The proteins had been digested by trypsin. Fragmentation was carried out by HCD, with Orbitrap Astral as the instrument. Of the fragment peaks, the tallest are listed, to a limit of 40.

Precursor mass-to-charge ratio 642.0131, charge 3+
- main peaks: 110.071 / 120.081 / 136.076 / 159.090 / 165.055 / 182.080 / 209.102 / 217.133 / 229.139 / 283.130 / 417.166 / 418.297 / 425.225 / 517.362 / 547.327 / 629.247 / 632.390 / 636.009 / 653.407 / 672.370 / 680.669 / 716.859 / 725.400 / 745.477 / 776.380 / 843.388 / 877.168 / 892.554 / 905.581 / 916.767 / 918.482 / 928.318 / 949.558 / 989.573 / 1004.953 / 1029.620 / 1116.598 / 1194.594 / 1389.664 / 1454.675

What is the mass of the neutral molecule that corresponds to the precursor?
1923.017 Da, where the mass equals 3 times (m/z − 1.00728).

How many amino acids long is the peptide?
Its length is 14 residues.

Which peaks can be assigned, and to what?
632.390 b3+, 120.081 F immonium, 182.080 y1+, 110.071 H immonium, 745.477 b4+, 636.009 parent-H2O+++, 136.076 Y immonium, 949.558 b6+, 159.090 W immonium, 517.362 b2+, 209.102 AH internal, 283.130 y2+, 892.554 b5+, 672.370 b9++, 1389.664 y12-H2O+, 418.297 b1+

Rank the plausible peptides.
  [TMTpro]-LVDLFGWAHLANTY	0.99

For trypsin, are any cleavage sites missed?
No site was missed.

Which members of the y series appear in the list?
y1 and y2.

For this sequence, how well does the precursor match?
m/z calculated: 642.0145. Resulting error: -2.1 ppm.